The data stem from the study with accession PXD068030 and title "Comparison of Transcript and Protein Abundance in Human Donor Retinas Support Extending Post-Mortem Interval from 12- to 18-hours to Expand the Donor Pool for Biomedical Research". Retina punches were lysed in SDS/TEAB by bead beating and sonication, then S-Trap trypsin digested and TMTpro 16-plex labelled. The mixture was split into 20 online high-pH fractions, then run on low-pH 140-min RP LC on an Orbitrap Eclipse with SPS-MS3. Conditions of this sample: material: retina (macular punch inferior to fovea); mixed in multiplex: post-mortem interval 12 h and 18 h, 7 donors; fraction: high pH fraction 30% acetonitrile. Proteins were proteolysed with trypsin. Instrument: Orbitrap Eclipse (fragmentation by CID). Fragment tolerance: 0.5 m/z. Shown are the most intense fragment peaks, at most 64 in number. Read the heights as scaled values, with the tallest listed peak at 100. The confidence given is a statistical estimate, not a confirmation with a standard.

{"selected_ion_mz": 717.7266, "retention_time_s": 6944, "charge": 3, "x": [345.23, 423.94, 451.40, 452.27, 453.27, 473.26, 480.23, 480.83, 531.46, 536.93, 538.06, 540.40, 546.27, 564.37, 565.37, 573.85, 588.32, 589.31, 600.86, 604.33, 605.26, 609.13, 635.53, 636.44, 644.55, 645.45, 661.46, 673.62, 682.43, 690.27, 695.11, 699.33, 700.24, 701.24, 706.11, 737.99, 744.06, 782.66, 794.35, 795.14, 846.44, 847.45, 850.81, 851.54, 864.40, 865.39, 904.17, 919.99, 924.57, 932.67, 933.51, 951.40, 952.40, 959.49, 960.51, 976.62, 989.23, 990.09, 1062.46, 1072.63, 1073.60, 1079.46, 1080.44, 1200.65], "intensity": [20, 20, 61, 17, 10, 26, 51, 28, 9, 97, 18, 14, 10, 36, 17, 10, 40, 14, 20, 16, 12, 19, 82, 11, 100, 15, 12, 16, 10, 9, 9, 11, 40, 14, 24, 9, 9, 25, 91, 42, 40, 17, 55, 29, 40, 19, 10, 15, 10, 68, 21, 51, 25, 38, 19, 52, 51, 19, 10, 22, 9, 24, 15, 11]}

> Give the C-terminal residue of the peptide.
R, that is, arginine.

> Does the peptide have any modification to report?
Yes, the peptide is modified: a TMTpro tag on the N-terminus.

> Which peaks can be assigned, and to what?
ion	m/z
y_3	345.23
y_4	473.26
y_9(2+)	540.40
y_5	588.32
y_5 13C	589.31
b_8(2+)	600.86
b_3	604.33
b_9-H2O(2+)	635.53
b_9(2+)	644.55
y_6-H2O or b_4-H2O	699.33
y_6-NH3	700.24
y_6-NH3 13C	701.24
b_11(2+)	782.66
b_5	846.44
b_5 13C	847.45
y_7	864.40
y_7 13C	865.39
b_13(2+)	904.17
b_14(2+)	932.67
y_8	951.40
y_8 13C	952.40
b_6	959.49
b_6 13C	960.51
b_15(2+)	989.23
y_9-NH3	1062.46
b_7	1072.63
b_7 13C	1073.60
y_9	1079.46
y_9 13C	1080.44
b_8	1200.65

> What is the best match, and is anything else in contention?
[+304.2071]-EGILELLQSFEDQGLR
Certainty: very high
Could also be: none found

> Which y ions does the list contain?
y3, y4, y5, y7, y8 and y9.

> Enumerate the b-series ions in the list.
b3, b5, b6, b7, b8, b9, b11, b13, b14 and b15.

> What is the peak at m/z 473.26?
The signal at m/z 473.26 corresponds to y_4, namely the last 4 residues (QGLR), charge 1+.